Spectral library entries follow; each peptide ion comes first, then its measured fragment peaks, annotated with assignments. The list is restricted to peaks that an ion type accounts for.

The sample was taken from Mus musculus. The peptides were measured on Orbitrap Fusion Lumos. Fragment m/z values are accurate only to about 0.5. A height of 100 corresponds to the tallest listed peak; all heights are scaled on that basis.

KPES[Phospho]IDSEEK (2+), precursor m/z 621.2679
-----
129.05 / 100% (y1-H2O+)
147.08 / 52% (y1+)
209.15 / 25% (b2-NH3+)
226.21 / 45% (b2+)
258.13 / 68% (y2-H2O+)
276.16 / 57% (y2+)
337.23 / 44% (b3-H2O+)
355.10 / 21% (b3+)
474.21 / 13% (y4-H2O+)
492.36 / 41% (y4+)
493.17 / 18% (y4+ isotope)
505.27 / 21% (b4-NH3+)
508.36 / 38% (y9-H3PO4++)
557.40 / 40% (y9++)
572.35 / 64% (precursor-H3PO4++)
607.27 / 30% (y5+)
652.34 / 18% (b6-H3PO4+)
720.34 / 16% (y6+)
789.38 / 33% (y7-H3PO4+)
790.39 / 14% (y7-H3PO4+ isotope)
918.41 / 44% (y8-H3PO4+)
919.41 / 16% (y8-H3PO4+ isotope)
997.49 / 24% (b9-H3PO4+)
1015.47 / 71% (y9-H3PO4+)
-----
How sure: secure

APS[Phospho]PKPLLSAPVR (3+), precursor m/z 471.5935
-----
157.10 / 26% (y1-H2O+)
169.11 / 51% (b2+)
175.12 / 99% (y1+)
274.05 / 27% (y2+)
371.28 / 79% (y3+)
386.24 / 33% (b7++)
442.28 / 31% (y4+)
443.11 / 47% (b8++)
529.32 / 100% (y5+)
530.40 / 34% (y5+ isotope)
642.40 / 28% (y6+)
852.58 / 27% (y8+)
-----
How sure: secure